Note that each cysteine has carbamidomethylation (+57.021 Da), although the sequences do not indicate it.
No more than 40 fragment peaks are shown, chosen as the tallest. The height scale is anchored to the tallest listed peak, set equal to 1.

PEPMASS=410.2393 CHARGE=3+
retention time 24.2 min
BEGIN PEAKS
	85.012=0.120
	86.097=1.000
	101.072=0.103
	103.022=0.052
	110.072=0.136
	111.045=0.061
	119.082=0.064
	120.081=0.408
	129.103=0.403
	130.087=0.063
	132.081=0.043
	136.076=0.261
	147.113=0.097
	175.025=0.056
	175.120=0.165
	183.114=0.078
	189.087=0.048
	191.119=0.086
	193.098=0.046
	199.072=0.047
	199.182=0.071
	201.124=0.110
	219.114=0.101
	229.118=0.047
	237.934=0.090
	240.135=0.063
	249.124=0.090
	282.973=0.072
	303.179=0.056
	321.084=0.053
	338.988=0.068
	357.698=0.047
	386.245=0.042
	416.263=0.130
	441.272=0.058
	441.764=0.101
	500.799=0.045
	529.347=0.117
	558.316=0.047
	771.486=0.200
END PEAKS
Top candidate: LDTQGGKIIQR (very high)
PTMs: none
Molecular formula: C52H93N17O17
Error: +2.1 ppm
Cleavages seen: 7 of 10
Protein: Hydrazine synthase subunit alpha (kuste2861, Q1Q0T2)
Protein positions: 217-227
Taxon: Kuenenia stuttgartiensis
Neutral mass: 1227.696 Da
Residues whose order the peaks leave open: T3-Q4, G5-K7
Interpreted peaks:
  86.097 immonium L/I
  101.072 immonium Q
  175.120 y1+
  201.124 a2+
  229.118 b2+
  303.179 y2+
  386.245 y7++
  416.263 y3+
  441.764 y8-NH3++
  500.799 y9++
  529.347 y4+
  558.316 y10++
  771.486 y7+

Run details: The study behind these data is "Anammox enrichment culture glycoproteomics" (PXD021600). Organisms in this study: Candidatus Kuenenia stuttgartensis and Candidatus Brocadia sapporoensis. Experimental condition: material: enrichment culture biomass. The proteins underwent trypsin digestion. Spectra from Q Exactive, fragmentation method HCD.